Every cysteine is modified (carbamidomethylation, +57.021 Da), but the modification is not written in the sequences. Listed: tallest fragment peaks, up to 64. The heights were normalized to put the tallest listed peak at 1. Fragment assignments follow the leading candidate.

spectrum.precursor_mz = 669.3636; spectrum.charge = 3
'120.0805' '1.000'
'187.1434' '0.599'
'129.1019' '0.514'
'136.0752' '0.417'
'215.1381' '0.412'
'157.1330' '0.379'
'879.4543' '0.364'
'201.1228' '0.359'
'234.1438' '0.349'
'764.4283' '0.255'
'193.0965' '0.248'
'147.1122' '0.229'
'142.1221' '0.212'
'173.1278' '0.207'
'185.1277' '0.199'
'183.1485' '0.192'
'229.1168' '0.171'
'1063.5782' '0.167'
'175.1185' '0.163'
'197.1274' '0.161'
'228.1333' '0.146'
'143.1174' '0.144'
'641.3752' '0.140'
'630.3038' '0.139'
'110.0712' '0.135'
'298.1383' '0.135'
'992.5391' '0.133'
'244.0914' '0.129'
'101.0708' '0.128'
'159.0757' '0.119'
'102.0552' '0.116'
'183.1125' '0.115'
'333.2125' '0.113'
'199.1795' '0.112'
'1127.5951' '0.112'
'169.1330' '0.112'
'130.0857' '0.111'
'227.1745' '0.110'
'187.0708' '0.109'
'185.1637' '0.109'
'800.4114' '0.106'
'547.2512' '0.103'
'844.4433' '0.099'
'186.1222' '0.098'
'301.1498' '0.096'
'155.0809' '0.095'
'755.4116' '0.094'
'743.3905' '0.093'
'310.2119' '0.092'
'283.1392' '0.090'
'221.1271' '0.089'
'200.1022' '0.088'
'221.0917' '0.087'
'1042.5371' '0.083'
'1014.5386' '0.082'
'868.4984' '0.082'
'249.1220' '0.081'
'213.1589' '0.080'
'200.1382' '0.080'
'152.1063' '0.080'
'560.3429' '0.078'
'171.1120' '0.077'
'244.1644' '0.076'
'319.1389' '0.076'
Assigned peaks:
- 147.11: y1 +K
- 234.14: y2 +S
- 333.21: y3 +V
- 560.34: y5 +NL
- 764.43: y7 +GF
- 879.45: y8 +D
- 992.54: y9 +L
- 1063.58: y10 +A
- 215.14: b2 +LT
- 743.39: b7
- 844.44: b8 +T
- 1014.54: b10 +VA
- 129.10: y1-H2O
- 130.09: y1-NH3
- 197.13: b2-H2O
- 310.21: b3-H2O
- 187.14: a2
- 301.15: internal-DGK
- 319.14: internal-GFN
- 120.08: Imm-F
Sequence: LTIDGKDTVALDGFNLVSK
ID confidence: very strong, 99%
Modifications: none
Molecular formula: C89H148N22O30
Theoretical neutral mass: 2005.0732 Da
Share of listed intensity explained: 45%
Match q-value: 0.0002

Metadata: Cleavage enzyme: trypsin. Instrument and fragmentation method: Q Exactive HF, HCD.